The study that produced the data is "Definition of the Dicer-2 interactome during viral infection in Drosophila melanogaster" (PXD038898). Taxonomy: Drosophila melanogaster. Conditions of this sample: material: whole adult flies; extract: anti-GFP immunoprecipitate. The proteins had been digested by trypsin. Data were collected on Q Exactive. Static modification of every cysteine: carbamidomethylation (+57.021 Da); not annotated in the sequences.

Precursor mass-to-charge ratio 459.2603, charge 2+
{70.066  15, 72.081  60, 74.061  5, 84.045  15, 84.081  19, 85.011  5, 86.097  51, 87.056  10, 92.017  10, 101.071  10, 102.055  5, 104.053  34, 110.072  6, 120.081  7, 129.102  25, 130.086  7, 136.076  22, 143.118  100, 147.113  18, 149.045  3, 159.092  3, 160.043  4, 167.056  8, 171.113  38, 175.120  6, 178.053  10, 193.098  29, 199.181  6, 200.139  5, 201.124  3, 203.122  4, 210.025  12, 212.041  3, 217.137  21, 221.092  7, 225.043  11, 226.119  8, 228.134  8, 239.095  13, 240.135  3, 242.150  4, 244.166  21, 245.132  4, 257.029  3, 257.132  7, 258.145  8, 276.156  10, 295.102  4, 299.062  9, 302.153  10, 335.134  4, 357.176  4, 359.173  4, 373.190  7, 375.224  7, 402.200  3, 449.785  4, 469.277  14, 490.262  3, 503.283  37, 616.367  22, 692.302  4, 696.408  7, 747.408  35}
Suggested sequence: AVMIGAVEK
Estimated confidence: 99%
Modifications: none
Monoisotopic mass: 916.5052 Da
Intensity explained: 64%
Cleavages seen: 6 of 8
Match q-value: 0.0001
From protein: Splicing factor 3B subunit 3 (Sf3b3, Q9W0M7)
Position in protein: 129-137
Species: Drosophila melanogaster
Measured neutral mass: 916.506 Da
What each peak is:
72.081 → immonium V
84.045 → immonium E-H2O
84.081 → immonium K-NH3
86.097 → immonium L/I
102.055 → immonium E
104.053 → immonium M
129.102 → y1-H2O
130.086 → y1-NH3
143.118 → a2
147.113 → y1
171.113 → b2
217.137 → MI-CO internal
228.134 → GAV internal
242.150 → IGA internal
245.132 → MI internal
258.145 → y2-H2O
276.156 → y2
302.153 → b3
357.176 → GAVE internal
373.190 → MIGA internal
375.224 → y3
503.283 → y5
616.367 → y6
747.408 → y7